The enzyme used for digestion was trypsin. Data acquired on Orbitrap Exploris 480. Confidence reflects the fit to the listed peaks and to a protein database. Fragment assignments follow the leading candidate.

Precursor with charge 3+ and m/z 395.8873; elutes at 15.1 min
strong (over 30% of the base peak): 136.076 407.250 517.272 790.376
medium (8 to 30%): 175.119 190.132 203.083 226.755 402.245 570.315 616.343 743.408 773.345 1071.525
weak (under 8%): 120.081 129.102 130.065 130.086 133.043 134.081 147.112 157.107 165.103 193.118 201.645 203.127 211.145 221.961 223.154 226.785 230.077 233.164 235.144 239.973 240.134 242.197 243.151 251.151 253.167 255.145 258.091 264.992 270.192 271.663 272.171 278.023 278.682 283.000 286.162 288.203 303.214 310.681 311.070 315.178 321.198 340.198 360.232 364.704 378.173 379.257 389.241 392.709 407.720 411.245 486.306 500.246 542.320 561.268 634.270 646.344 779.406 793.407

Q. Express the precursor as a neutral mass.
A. Using (m/z − 1.00728) × 3, the mass is 1184.640 Da.

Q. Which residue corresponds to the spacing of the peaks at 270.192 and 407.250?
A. The residue mass of histidine (H) is 137.059, which matches the gap of 137.058.

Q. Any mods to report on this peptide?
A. Yes. To be listed: deamidation on N6.

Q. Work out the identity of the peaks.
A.
y1: 175.119
y2: 288.203
y3: 402.245
y4: 517.272
y5: 616.343
y6: 779.406
b2: 270.192
b3: 407.250
b4: 570.315
b6²⁺: 392.709
y1-H2O: 157.107
y4-NH3: 500.246
b2-NH3: 253.167
b3-H2O: 389.241
a2: 242.197
a3: 379.257
a4: 542.320
internal LH-CO: 223.154
internal N(+0.98)N: 230.077
internal LH: 251.151
immonium Y: 136.076

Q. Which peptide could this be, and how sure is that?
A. RLHYVN(+0.98)NIR
Confidence: very high
Not ruled out: none

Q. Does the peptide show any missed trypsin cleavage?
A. Cleavage was missed after R1, for a total of 1.

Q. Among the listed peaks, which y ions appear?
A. y1, y2, y3, y4, y5 and y6.